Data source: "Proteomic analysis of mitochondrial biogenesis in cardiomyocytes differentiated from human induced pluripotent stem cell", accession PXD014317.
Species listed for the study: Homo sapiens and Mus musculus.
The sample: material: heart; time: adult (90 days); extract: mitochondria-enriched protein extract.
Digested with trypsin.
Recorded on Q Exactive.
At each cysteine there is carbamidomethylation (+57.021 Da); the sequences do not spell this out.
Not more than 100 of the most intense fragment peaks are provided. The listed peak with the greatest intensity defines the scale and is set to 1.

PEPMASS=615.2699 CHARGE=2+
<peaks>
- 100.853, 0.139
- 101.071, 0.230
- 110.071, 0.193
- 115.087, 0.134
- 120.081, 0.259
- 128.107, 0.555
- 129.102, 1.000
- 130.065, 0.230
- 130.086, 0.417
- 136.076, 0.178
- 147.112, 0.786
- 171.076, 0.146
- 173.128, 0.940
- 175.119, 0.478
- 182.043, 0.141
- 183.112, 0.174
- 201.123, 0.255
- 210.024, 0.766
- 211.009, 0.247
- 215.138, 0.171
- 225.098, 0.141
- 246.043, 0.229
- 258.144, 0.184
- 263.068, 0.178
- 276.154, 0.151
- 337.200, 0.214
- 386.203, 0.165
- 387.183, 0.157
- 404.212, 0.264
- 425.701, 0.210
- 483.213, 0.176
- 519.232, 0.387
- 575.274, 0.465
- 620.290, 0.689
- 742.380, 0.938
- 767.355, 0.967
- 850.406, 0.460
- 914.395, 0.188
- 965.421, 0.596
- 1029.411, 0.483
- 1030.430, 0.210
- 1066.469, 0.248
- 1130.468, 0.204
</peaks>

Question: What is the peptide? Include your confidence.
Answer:
  VTDM(+15.99)FTDQEK (confidence 0.99)

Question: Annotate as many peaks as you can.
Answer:
immonium Q	101.07
immonium F	120.08
y1-H2O	129.10
y1-NH3	130.09
y1	147.11
a2	173.13
b2-H2O	183.11
b2	201.12
y2-H2O	258.14
internal DM(+15.99)	263.07
y2	276.15
y3-H2O	386.20
y3-NH3	387.18
y3	404.21
y4	519.23
y5	620.29
y6	767.36
y7	914.40
y8-CH4SO	965.42
y8	1029.41
y9-CH4SO	1066.47
y9	1130.47

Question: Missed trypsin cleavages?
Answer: Zero missed sites.